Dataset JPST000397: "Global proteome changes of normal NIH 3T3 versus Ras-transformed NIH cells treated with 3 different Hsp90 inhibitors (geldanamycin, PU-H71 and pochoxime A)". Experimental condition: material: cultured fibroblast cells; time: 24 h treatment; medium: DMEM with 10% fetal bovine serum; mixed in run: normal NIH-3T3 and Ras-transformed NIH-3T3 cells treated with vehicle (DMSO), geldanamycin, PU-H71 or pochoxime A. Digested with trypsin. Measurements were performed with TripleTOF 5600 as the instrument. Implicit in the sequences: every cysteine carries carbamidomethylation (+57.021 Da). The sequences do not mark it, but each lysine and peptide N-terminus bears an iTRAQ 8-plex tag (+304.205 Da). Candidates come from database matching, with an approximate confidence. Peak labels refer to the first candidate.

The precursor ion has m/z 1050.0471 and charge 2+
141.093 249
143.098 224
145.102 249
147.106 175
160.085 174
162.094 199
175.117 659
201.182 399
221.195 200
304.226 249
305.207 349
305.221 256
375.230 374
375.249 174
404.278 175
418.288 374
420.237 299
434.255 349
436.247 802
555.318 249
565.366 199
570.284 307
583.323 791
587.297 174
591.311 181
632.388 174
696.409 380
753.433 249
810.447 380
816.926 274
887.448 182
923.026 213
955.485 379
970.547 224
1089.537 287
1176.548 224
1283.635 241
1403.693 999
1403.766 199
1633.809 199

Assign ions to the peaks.
175.117 -> y1 +R, 375.230 -> y3 +SL, 1089.537 -> y9, 1176.548 -> y10 +S, 1403.693 -> y13 +GGL, 436.247 -> b1 +M, 583.323 -> b2 +F, 696.409 -> b3 +I, 753.433 -> b4 +G, 810.447 -> b5 +G, 570.284 -> y5-NH3, 555.318 -> a2

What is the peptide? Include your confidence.
MFIGGLSWQTSPDSLR, almost certain, 99%

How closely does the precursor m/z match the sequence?
The computed m/z is 1050.0485; the error is therefore -1.3 ppm.